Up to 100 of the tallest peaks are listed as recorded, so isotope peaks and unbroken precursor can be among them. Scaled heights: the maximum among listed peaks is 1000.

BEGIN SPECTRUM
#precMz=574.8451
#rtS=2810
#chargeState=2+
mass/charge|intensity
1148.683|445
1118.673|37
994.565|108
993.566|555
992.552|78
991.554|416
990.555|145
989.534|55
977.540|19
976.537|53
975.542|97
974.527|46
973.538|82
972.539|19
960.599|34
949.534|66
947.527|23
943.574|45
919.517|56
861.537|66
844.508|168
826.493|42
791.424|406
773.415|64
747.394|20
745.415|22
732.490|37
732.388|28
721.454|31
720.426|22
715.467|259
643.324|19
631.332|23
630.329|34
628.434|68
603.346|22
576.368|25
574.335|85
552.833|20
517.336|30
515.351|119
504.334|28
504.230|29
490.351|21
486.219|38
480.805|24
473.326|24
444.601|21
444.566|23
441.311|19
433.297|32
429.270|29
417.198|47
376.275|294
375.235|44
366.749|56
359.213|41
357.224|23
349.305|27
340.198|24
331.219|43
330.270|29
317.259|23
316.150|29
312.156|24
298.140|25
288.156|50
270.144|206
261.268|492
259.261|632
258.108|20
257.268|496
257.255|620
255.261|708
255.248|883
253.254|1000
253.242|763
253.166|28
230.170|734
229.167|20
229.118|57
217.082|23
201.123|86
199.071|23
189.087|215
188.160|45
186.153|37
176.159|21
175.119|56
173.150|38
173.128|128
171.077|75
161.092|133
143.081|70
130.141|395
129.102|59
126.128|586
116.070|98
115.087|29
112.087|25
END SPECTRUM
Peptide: STVESLRK(+229.16)
Probability: 0.95
Molecular formula: C46[13C]4H90N13[15N]O16 | Mass error: -0.6 ppm | Matched intensity: 31% | Bonds covered: 5 of 7 | Protein: VWFD domain-containing protein (MGAL_10B075027, A0A8B6DL53) | Residues: 795-802 | Measured neutral mass: 1147.676 Da | Order not fixed by the main ion series: S1-T2, L6-R7
What each peak is: Imm-R-NH3 112.087; reporter ion 126.128; reporter ion 130.141; a2 161.092; b2-H2O 171.077; b2 189.087; tag ion 230.170; b3-H2O 270.144; b3 288.156; y4^2 366.749; y1 376.275; b4 417.198; y6^2 480.805; b5-H2O 486.219; b5 504.230; y2-NH3 515.351; y3-NH3 628.434; y4-NH3 715.467; y4 732.490; a7 745.415; b7 773.415; y5-NH3 844.508; y5 861.537; y6-NH3 943.574; y6 960.599; prec 1148.683

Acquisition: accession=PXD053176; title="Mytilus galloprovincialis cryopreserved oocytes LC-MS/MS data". The specimen is from Mytilus galloprovincialis. Conditions of this sample: material: oocytes; multiplexed conditions: seawater control, DMSO 1.5 M, ethylene glycol 1.5 M, each cryoprotectant with flash freezing or monitored slow freezing; fraction: 3. The proteins were cleaved with trypsin. The mass spectrometer was LTQ Orbitrap Elite.